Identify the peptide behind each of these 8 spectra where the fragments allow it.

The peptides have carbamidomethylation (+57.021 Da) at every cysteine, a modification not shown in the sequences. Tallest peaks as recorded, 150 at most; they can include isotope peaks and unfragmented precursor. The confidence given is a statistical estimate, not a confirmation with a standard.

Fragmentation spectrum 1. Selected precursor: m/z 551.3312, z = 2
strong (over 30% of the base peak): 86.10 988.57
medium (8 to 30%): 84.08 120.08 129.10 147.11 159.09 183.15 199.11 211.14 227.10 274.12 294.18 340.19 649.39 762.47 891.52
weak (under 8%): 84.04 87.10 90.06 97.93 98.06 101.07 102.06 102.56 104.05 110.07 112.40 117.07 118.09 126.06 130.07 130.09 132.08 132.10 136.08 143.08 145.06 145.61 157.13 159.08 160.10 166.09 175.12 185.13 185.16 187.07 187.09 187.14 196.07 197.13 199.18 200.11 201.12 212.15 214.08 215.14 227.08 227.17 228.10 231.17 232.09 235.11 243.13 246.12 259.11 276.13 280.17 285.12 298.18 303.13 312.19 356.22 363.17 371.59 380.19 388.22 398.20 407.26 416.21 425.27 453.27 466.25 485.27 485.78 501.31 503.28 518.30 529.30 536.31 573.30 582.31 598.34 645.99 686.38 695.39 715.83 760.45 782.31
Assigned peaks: 147.11 [y1 +K] | 294.18 [y2 +F] | 407.26 [y3 +L] | 536.31 [y4 +E] | 649.39 [y5 +L] | 762.47 [y6 +I] | 891.52 [y7 +E] | 988.57 [y8 +P] | 211.14 [b2 +LP] | 340.19 [b3 +E] | 453.27 [b4 +I] | 695.39 [b6 +LE] | 129.10 [y1-H2O] | 130.09 [y1-NH3] | 518.30 [y4-H2O] | 485.78 [y8-H2O++] | 183.15 [a2] | 312.19 [a3] | 425.27 [a4] | 199.11 [internal PE-CO] | 199.18 [internal IL-CO] | 215.14 [internal EI-CO] | 227.10 [internal PE] | 227.17 [internal IL] | 243.13 [internal EI] | 356.22 [internal EIL] | 582.31 [internal PEILE] | 84.04 [imm. E-H2O] | 84.08 [imm. K-NH3] | 86.10 [imm. L/I] | 102.06 [imm. E] | 120.08 [imm. F] | 87.10 [imm. L/I 13C] | 200.11 [internal PE-CO 13C] | 212.15 [b2 13C] | 228.10 [internal PE 13C]
Match: LPEILELFK [very high]

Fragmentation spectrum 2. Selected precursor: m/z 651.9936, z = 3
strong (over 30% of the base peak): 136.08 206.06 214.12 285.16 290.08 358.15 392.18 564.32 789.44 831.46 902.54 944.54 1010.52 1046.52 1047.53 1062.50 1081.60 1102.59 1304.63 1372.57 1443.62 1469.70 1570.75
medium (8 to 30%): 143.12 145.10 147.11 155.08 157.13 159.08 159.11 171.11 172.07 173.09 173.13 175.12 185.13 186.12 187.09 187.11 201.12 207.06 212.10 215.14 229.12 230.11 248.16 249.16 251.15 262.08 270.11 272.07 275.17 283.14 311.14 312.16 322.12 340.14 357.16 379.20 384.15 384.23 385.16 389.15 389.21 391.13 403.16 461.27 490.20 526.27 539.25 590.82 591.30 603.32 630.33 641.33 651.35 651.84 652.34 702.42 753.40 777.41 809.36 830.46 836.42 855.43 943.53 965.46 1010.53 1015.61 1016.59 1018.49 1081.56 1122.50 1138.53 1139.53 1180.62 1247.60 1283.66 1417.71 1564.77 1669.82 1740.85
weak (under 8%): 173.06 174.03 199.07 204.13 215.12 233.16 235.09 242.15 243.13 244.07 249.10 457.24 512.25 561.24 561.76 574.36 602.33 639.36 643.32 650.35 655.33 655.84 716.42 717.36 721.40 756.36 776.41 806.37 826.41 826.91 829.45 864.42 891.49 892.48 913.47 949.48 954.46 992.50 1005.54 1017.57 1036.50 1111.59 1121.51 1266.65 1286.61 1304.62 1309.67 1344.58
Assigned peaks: 147.11 [y1 +K] | 248.16 [y2 +T] | 379.20 [y3 +M] | 526.27 [y4 +F] | 776.41 [y6 +HL] | 913.47 [y7 +H] | 457.24 [y7++] | 1010.52 [y8 +P] | 1081.56 [y9 +A] | 1180.62 [y10 +V] | 590.82 [y10++] | 1309.67 [y11 +E] | 1469.70 [y12 +C] | 1570.75 [y13 +T] | 1669.82 [y14 +V] | 1740.85 [y15 +A] | 214.12 [b2 +[+43.0058]-GL] | 285.16 [b3 +A] | 826.41 [y14-H2O++] | 186.12 [a2] | 389.15 [internal CEV] | 391.13 [internal TCE] | 490.20 [internal VTCE] | 215.12 [b2 13C] | 826.91 [y14-H2O++ 13C]
Match: [+43.0058]-GLAVTCEVAPHHLFMTK [high]

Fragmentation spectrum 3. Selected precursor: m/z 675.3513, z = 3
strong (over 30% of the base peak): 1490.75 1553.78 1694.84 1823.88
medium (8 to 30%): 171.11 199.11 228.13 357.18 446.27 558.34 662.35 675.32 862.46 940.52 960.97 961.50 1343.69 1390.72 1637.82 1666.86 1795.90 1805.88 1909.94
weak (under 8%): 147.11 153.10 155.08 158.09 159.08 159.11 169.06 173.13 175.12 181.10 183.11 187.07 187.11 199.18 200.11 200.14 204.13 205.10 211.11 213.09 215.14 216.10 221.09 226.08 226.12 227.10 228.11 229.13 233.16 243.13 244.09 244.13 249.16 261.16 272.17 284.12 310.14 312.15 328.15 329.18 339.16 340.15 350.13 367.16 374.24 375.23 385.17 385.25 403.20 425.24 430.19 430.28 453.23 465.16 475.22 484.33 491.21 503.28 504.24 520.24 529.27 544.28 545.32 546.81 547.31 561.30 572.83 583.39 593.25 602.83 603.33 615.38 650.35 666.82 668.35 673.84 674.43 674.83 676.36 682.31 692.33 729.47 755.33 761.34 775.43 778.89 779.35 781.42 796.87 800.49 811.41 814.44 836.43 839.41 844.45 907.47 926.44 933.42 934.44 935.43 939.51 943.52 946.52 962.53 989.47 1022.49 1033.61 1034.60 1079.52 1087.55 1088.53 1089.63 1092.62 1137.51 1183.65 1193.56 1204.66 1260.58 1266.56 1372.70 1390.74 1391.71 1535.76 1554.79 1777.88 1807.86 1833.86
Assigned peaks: 175.12 [y1 +R] | 375.23 [y3 +SL] | 446.27 [y4 +A] | 561.30 [y5 +D] | 662.35 [y6 +T] | 775.43 [y7 +L] | 862.46 [y8 +S] | 1089.63 [y10 +KV] | 545.32 [y10++] | 1204.66 [y11 +D] | 602.83 [y11++] | 1390.72 [y13 +GE] | 1553.78 [y14 +Y] | 1666.86 [y15 +L] | 1795.90 [y16 +E] | 1909.94 [y17 +N] | 228.13 [b2 +LN] | 357.18 [b3 +E] | 158.09 [y1-NH3] | 844.45 [y8-H2O] | 943.52 [y9-H2O] | 1372.70 [y13-H2O] | 1535.76 [y14-H2O] | 1777.88 [y16-H2O] | 211.11 [b2-NH3] | 339.16 [b3-H2O] | 340.15 [b3-NH3] | 453.23 [b4-NH3] | 1343.69 [b12-H2O] | 200.14 [a2] | 329.18 [a3] | 350.13 [internal YGE] | 430.19 [internal GEDK] | 465.16 [internal YGED] | 520.24 [internal NELY] | 1554.79 [y14 13C]
Match: LNELYGEDKVSLTDASLR at M+1 [very high]

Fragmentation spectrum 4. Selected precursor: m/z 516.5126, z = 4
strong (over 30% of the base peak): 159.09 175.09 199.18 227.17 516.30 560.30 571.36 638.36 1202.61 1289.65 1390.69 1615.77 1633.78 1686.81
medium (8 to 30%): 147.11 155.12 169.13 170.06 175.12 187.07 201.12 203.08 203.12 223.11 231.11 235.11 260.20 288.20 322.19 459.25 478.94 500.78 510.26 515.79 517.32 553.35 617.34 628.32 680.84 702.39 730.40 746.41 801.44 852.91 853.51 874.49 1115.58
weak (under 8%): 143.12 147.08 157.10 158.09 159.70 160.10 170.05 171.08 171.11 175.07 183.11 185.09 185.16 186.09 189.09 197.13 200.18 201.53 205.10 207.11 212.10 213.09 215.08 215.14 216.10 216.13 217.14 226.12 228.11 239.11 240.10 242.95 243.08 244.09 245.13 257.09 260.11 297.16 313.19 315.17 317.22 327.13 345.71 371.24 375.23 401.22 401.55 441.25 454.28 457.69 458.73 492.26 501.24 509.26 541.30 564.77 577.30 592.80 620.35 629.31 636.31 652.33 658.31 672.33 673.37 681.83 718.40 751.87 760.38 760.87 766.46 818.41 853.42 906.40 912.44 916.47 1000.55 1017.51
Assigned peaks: 147.11 [y1 +K] | 260.20 [y2 +L] | 317.22 [y3 +G] | 454.28 [y4 +H] | 541.30 [y5 +S] | 638.36 [y6 +P] | 766.46 [y7 +K] | 1000.55 [y9 +FS] | 500.78 [y9++] | 1115.58 [y10 +D] | 1202.61 [y11 +S] | 401.55 [y11+++] | 1289.65 [y12 +S] | 1390.69 [y13 +T] | 760.38 [y14++ +E] | 1633.78 [y16 +GG] | 852.91 [y17++ +A] | 227.17 [b2 +LL] | 672.33 [b7] | 620.35 [y6-H2O] | 592.80 [y11-H2O++] | 636.31 [y12-H2O++] | 751.87 [y14-NH3++] | 1615.77 [y16-H2O] | 1686.81 [y17-H2O] | 199.18 [a2] | 143.12 [internal GL-CO] | 157.10 [internal PS-CO] | 171.08 [internal TS-H2O] | 171.11 [internal GL] | 175.09 [internal MA-CO] | 185.09 [internal PS] | 187.07 [internal GE] | 189.09 [internal TS] | 203.08 [internal MA] | 207.11 [internal FS-CO] | 216.13 [internal SK] | 217.14 [internal LM-CO] | 235.11 [internal FS] | 244.09 [internal GGE] | 245.13 [internal LM] | 260.11 [internal MAG] | 492.26 [internal PSHGL] | 200.18 [a2 13C]
Match: LLMAGGETSSDFSKPSHGLK at M+1 [very high]

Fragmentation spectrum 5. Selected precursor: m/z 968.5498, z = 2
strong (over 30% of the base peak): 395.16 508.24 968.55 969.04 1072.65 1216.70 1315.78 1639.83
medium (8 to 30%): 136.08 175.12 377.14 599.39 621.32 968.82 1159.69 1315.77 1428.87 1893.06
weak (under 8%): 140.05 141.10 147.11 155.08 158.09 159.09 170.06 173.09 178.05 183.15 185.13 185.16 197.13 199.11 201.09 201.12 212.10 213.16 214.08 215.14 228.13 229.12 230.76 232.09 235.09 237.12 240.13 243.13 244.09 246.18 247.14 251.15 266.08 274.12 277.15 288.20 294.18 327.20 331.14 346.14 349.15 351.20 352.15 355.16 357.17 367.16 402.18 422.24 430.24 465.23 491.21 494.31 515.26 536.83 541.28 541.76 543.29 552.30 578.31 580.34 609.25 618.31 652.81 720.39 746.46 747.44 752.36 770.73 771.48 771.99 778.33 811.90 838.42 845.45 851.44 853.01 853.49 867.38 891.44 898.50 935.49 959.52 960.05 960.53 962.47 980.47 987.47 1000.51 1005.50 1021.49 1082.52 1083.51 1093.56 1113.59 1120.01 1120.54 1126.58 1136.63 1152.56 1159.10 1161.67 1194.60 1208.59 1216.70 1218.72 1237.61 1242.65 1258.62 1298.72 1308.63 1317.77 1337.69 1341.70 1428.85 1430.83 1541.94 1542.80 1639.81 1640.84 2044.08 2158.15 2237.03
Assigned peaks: 175.12 [y1 +R] | 288.20 [y2 +I] | 599.39 [y5 +PTL] | 746.46 [y6 +F] | 1072.65 [y9 +PTK] | 536.83 [y9++] | 1159.69 [y10 +S] | 580.34 [y10++] | 1216.70 [y11 +G] | 1315.78 [y12 +V] | 1428.85 [y13 +L] | 1541.94 [y14 +L] | 771.48 [y14++] | 853.01 [y15++ +Y] | 232.09 [b2 +[+43.0058]-ST] | 395.16 [b3 +Y] | 508.24 [b4 +L] | 621.32 [b5 +L] | 720.39 [b6 +V] | 1337.69 [b12] | 158.09 [y1-NH3] | 214.08 [b2-H2O] | 377.14 [b3-H2O] | 367.16 [a3] | 960.05 [p-NH3++] | 968.55 [p++] | 185.16 [internal LV-CO] | 197.13 [internal TL-H2O] | 199.11 [internal PT] | 213.16 [internal LV] | 215.14 [internal TL] | 277.15 [internal YL] | 327.20 [internal PTK] | 136.08 [imm. Y]
Match: [+43.0058]-STYLLVGSPTKFPTLIR [high]

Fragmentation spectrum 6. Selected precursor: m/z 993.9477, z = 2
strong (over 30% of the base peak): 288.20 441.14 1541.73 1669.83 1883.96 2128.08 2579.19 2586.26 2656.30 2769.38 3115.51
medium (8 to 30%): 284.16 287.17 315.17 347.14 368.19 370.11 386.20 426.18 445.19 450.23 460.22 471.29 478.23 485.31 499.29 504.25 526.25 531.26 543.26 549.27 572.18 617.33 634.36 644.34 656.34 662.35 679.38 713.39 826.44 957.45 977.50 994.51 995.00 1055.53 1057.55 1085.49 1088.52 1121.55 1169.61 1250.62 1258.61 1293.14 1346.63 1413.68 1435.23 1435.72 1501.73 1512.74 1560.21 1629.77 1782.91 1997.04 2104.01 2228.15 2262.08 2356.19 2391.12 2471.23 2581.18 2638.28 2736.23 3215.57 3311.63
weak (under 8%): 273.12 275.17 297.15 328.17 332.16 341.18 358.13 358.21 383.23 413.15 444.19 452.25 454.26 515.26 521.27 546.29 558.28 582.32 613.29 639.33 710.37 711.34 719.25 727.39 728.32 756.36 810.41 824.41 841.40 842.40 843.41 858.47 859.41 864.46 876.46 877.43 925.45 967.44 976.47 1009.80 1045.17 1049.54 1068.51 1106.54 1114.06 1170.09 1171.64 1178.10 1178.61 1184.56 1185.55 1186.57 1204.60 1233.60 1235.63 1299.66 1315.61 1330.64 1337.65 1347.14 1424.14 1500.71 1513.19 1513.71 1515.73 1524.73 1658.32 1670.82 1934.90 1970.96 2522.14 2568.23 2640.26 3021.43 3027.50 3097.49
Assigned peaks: 582.32 [y5] | 679.38 [y6 +P] | 826.44 [y7 +F] | 1169.61 [y10 +ITE] | 1413.68 [y12 +DE] | 1500.71 [y13 +S] | 1629.77 [y14 +E] | 358.13 [b4]
Match: GDNAESDEITEFPHVVDL [moderate]

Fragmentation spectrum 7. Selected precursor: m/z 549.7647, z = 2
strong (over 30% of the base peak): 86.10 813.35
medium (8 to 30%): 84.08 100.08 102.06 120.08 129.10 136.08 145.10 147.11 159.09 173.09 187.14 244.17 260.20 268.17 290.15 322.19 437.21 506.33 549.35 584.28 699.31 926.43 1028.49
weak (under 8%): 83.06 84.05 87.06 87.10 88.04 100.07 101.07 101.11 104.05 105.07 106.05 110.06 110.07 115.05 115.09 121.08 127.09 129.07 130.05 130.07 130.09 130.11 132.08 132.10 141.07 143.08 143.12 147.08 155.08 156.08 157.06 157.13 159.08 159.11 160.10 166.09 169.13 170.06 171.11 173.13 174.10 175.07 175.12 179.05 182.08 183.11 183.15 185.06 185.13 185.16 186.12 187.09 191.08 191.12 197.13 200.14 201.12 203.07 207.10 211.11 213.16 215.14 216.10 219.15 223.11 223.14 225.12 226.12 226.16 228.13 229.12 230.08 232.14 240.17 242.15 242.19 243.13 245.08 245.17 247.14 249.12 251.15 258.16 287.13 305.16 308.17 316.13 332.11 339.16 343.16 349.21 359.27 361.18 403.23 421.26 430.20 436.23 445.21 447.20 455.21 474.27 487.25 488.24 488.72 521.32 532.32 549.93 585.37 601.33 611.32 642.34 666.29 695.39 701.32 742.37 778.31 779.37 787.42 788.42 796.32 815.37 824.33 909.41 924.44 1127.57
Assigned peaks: 166.09 [y1 +F] | 322.19 [y2 +R] | 437.21 [y3 +D] | 584.28 [y4 +F] | 699.31 [y5 +D] | 813.35 [y6 +N] | 926.43 [y7 +L] | 173.09 [b2 +AT] | 305.16 [y2-NH3] | 796.32 [y6-NH3] | 909.41 [y7-NH3] | 455.21 [y7-NH3++] | 155.08 [b2-H2O] | 268.17 [b3-H2O] | 145.10 [a2] | 187.14 [internal TL-CO] | 197.13 [internal TL-H2O] | 200.14 [internal LN-CO] | 215.14 [internal TL] | 228.13 [internal LN] | 230.08 [internal ND] | 343.16 [internal LND] | 86.10 [imm. L/I] | 87.06 [imm. N] | 88.04 [imm. D] | 120.08 [imm. F] | 87.10 [imm. L/I 13C] | 121.08 [imm. F 13C] | 174.10 [b2 13C]
Match: ATLNDFDRF [very high]

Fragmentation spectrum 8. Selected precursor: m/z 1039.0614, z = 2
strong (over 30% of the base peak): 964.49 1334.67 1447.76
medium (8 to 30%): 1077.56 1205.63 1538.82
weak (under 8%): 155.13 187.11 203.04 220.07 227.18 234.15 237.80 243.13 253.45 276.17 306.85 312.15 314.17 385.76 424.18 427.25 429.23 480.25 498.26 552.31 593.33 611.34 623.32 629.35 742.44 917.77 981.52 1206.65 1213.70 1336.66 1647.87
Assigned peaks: 276.17 [y2 +TR] | 623.32 [y5 +FAE] | 964.49 [y8 +PLM] | 1077.56 [y9 +I] | 1205.63 [y10 +Q] | 1334.67 [y11 +E] | 1447.76 [y12 +L] | 1647.87 [y14 +SL] | 187.11 [b2 +SV] | 429.23 [b4 +IE] | 629.35 [b6 +SL] | 742.44 [b7 +L] | 498.26 [b5-H2O] | 611.34 [b6-H2O] | 981.52 [b9-H2O] | 227.18 [internal LL] | 243.13 [internal IE]
Match: SVIESLLEQIPLMFAETR at M+1 [very high]

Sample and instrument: organism=Nematostella vectensis. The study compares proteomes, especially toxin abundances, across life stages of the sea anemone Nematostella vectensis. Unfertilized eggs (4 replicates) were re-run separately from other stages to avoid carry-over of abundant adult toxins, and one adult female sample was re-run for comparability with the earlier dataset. Enzyme: trypsin. Tandem mass spectra were obtained on Q Exactive. Processing: isotope clusters collapsed and converted to charge 1; other peaks left as measured.